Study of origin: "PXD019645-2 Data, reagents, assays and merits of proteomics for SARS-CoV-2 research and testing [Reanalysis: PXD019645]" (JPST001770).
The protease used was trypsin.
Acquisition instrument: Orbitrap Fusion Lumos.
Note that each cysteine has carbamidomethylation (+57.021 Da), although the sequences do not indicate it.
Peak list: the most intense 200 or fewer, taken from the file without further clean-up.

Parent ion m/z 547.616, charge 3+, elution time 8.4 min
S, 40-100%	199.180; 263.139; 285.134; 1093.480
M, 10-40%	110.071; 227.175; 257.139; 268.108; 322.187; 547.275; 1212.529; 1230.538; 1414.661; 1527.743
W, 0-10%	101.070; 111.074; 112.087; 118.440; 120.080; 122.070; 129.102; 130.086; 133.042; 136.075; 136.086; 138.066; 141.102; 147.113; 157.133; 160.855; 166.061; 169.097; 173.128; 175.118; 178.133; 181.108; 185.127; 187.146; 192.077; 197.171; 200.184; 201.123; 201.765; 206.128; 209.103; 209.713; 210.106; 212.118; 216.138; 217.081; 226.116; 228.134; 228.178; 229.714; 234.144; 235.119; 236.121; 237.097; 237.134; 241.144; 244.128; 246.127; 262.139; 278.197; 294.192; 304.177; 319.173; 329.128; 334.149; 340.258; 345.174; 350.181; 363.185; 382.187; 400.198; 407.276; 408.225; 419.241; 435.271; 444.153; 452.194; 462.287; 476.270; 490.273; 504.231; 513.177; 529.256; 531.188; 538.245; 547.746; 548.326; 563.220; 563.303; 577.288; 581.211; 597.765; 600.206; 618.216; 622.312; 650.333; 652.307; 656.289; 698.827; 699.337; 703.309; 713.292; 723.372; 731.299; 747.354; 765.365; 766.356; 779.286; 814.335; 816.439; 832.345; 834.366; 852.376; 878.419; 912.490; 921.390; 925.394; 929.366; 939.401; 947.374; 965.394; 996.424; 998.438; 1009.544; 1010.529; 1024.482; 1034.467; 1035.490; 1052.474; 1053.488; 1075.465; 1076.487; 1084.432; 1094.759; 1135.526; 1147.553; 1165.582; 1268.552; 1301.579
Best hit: LLLAHPACDSSLTDK [very strong]
Share of listed intensity explained: 53% | Backbone bonds with an ion: 14 of 14 | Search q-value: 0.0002 | Observed mass: 1639.826 Da | Residues whose order the peaks leave open: none
Peak annotations: 147.11 (y1) | 262.14 (y2) | 363.19 (y3) | 476.27 (y4) | 563.30 (y5) | 650.33 (y6) | 765.37 (y7) | 925.39 (y8) | 996.42 (y9) | 1093.48 (y10) | 1230.54 (y11) | 1301.58 (y12) | 1414.66 (y13) | 1527.74 (y14) | 227.18 (b2) | 340.26 (b3) | 129.10 (y1-H2O) | 130.09 (y1-NH3) | 244.13 (y2-H2O) | 345.17 (y3-H2O) | 747.35 (y7-H2O) | 1075.47 (y10-H2O) | 1212.53 (y11-H2O) | 698.83 (y13-H2O^2) | 1147.55 (b11-H2O) | 199.18 (a2) | 141.10 (internal PA-CO) | 157.13 (internal LA-CO) | 169.10 (internal PA) | 173.13 (internal SL-CO) | 181.11 (internal AH-CO) | 185.13 (internal LA) | 201.12 (internal SL) | 209.10 (internal AH) | 217.08 (internal TD) | 235.12 (internal HP) | 322.19 (internal LAH) | 329.13 (internal PAC) | 419.24 (internal LAHP) | 435.27 (internal LLAH) | 444.15 (internal PACD) | 531.19 (internal PACDS) | 618.22 (internal PACDSS) | 110.07 (H immonium) | 133.04 (C(cam) immonium) | 111.07 (H immonium iso1) | 200.18 (a2 iso1) | 210.11 (internal AH iso1) | 228.18 (b2 iso1) | 236.12 (internal HP iso1)